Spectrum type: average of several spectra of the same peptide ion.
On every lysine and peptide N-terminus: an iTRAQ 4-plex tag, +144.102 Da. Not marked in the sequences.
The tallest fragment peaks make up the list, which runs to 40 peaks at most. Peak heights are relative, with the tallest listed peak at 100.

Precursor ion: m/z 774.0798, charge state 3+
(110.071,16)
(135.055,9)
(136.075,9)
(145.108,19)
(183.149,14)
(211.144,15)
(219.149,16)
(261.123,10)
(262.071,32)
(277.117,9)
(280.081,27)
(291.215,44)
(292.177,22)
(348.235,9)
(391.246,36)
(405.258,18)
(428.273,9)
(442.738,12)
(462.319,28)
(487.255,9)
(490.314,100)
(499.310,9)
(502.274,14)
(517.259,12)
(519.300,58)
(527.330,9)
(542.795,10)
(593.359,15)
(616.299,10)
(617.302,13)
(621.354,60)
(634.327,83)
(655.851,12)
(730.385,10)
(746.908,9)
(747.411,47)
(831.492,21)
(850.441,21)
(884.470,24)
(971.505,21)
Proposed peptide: FVVMPLFEELSHIDNNK
How sure: firm, 99%
PTMs: only the fixed ones
Elemental formula: C101[13C]6H166N24[15N]2O29S
Calculated monoisotopic mass: 2319.2177 Da
From protein: Dual 3',5'-cyclic-AMP and -GMP phosphodiesterase beta (PDEbeta, Q8I6Z7)
Location: 1058-1074
Species: Plasmodium falciparum
Annotation: imm H at 110.071; tag ion at 145.108; int. PL-CO at 183.149; int. PL at 211.144; int. FE at 277.117; y1 at 291.215; b1 at 292.177; b2 at 391.246; y2 at 405.258; y6^2 at 442.738; a3 at 462.319; int. PLFE at 487.255; b3 at 490.314; y3-NH3 at 502.274; y3 at 519.300; y8^2 at 542.795; a4 at 593.359; int. PLFEE at 616.299; y4-NH3 at 617.302; b4 at 621.354; y4 at 634.327; y5-NH3 at 730.385; y5 at 747.411; b6 at 831.492; y13^2 at 850.441; y6 at 884.470; y7 at 971.505

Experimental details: Origin (species): Plasmodium falciparum. MS2 fragmentation method: HCD.